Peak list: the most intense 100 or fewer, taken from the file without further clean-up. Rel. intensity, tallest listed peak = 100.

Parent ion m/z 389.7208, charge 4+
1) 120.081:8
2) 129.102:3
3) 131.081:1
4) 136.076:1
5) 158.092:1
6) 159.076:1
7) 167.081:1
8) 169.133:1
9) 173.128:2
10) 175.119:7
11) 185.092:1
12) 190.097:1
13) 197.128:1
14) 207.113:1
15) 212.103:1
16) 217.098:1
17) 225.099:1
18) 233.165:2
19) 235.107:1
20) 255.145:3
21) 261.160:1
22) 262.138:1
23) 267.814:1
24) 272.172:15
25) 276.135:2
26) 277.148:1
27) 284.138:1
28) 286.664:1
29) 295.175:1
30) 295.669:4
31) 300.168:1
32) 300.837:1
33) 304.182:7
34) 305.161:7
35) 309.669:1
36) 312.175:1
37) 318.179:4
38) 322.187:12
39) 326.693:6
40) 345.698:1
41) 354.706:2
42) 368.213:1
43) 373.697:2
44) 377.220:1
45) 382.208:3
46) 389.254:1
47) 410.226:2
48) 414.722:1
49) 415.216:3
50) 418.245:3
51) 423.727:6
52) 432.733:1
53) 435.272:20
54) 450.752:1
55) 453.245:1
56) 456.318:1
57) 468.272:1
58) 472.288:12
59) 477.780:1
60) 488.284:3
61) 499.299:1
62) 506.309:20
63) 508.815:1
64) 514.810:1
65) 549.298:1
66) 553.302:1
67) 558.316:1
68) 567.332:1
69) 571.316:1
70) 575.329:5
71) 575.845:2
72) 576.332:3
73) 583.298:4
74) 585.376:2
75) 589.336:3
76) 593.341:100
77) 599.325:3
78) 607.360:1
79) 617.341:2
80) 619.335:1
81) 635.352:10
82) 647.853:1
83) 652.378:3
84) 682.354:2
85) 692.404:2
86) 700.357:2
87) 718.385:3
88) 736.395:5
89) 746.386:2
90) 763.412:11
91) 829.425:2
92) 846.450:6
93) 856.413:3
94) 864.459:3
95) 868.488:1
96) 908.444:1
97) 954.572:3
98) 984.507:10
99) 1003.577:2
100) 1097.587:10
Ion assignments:
175.12  y1 +R
322.19  y2 +F
435.27  y3 +L
506.31  y4 +A
593.34  y5 +S
692.40  y6 +V
129.10  b2^2 +KK
488.28  b5 +GSS
635.35  b6 +F
318.18  b6^2
763.41  b7 +Q
382.21  b7^2
255.15  b7^3
864.46  b8 +T
432.73  b8^2
158.09  y1-17
305.16  y2-17
418.25  y3-17
575.33  y5-18
617.34  b6-18
309.67  b6-17^2
746.39  b7-17
373.70  b7-17^2
846.45  b8-18
423.73  b8-18^2
607.36  a6
131.08  int. SA-28
159.08  int. SA
207.11  int. SF-28
217.10  int. SF-18
233.17  int. LF-28
235.11  int. SF
261.16  int. LF
276.14  int. FQ
120.08  imm. F
576.33  y5-18 iso1
Putative IDs:
#1 KKGSSFQTVSALFR, 0.99
Monoisotopic mass: 1554.8518 Da
Mass error: +1.5 ppm
Cleavages seen: 10 of 13
Order not shown by the fragments: G3-S5
Probable co-eluting peptide: GNKPWISLPR, charge 3, m/z 389.89; its peaks: y2 272.17, b3 300.17, y4 472.29, b5 583.30, y5 585.38

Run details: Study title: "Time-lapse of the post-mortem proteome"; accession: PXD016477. organism=Mus musculus. This study follows the proteome of the mouse mandible (dentary) through post-mortem time to see which cellular pathways persist or change after death. Dentaries from adult male mice kept at 21 °C after death were collected at 1, 3, 6, 24, 96, 168 and 720 h post-mortem, with three or four dentaries per time point, and compared by label-free spectral counting. Experimental condition: strain: CBB6F1; material: mandible (dentary); genotype: wild type; treatment: post-mortem at 21 °C; time: 24 h post-mortem. Digest: trypsin. The spectra were recorded on Q Exactive.